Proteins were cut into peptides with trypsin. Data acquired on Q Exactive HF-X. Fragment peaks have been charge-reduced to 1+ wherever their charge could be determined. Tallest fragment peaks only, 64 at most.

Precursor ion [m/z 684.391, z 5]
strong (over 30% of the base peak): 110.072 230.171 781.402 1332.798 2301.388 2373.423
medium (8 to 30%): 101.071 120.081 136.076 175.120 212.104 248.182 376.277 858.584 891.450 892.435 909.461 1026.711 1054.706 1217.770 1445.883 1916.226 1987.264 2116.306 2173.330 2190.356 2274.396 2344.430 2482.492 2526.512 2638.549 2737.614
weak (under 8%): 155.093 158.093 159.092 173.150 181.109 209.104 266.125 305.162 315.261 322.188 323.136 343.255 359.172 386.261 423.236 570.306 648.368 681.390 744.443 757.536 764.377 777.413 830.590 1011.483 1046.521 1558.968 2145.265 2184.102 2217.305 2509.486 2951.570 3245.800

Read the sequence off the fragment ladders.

Neutral mass 3416.919 Da (precursor m/z 684.391, 5+).

y-ion ladder, read starting at the C-terminus, from H2O plus a proton (19.018):
y1 175.120: +156.102 = R
y2 322.188: +147.068 = F
y3 423.236: +101.048 = T
y4 570.306: +147.070 = F
y6 781.402: +211.096 = a gap that could be N + P
y7 909.461: +128.059 = Q
y8 1046.521: +137.060 = H
The gap from the last y ion to the whole peptide (MH+) is 2371.40, which corresponds to a gap, not read here

The b ladder begins at 1.007 (a proton) and is read from the N-terminus:
b1 343.255: +342.248 = L/I with the terminal +229.16
b3 757.536: +414.281 = a gap that could be G + K(+229.16)
b4 858.584: +101.048 = T
b6 1054.706: +196.122 = a gap that could be P + V
b7 1217.770: +163.064 = Y
b8 1332.798: +115.028 = D
b9 1445.883: +113.085 = L/I
b10 1558.968: +113.085 = L/I
b11 1916.226: +357.258 = K(+229.16)
b12 1987.264: +71.038 = A
b13 2116.306: +129.042 = E
b14 2173.330: +57.024 = G
b15 2301.388: +128.058 = Q
b17 2509.486: +208.098 = a gap that could be A + H

b 2301.388 plus y 1046.521 differs from the neutral mass plus two protons by 71.02 = A

So far the sequence reads (tmt)-L<414.281>T<196.122>YDLLK(tmt)AEGQAHQ<211.096>FTFR, with masses in place of the unread parts. Any L could be I.

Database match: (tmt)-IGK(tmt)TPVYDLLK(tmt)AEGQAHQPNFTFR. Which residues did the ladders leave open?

The gap of 414.281 is GK(tmt), calculated 414.279.
The gap of 196.122 is PV, calculated 196.121.
The gap of 211.096 is PN, calculated 211.096.
Peptide mass: 3416.918 Da (calculated).

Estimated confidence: 99%
Fragment ions:
101.071: immonium Q
110.072: immonium H
120.081: immonium F
136.076: immonium Y
158.093: y1-NH3
175.120: y1
181.109: int(AH-CO)
209.104: int(AH)
212.104: int(PN)
230.171: whole tag
266.125: int(HQ)
305.162: y2-NH3
315.261: a1
322.188: y2
343.255: b1
359.172: int(PNF)
423.236: y3
570.306: y4
757.536: b3
764.377: y6-NH3
781.402: y6
830.590: a4
858.584: b4
891.450: y7-H2O
892.435: y7-NH3
909.461: y7
1026.711: a6
1046.521: y8
1054.706: b6
1217.770: b7
1332.798: b8
1445.883: b9
1558.968: b10
1916.226: b11
1987.264: b12
2116.306: b13
2173.330: b14
2301.388: b15
2509.486: b17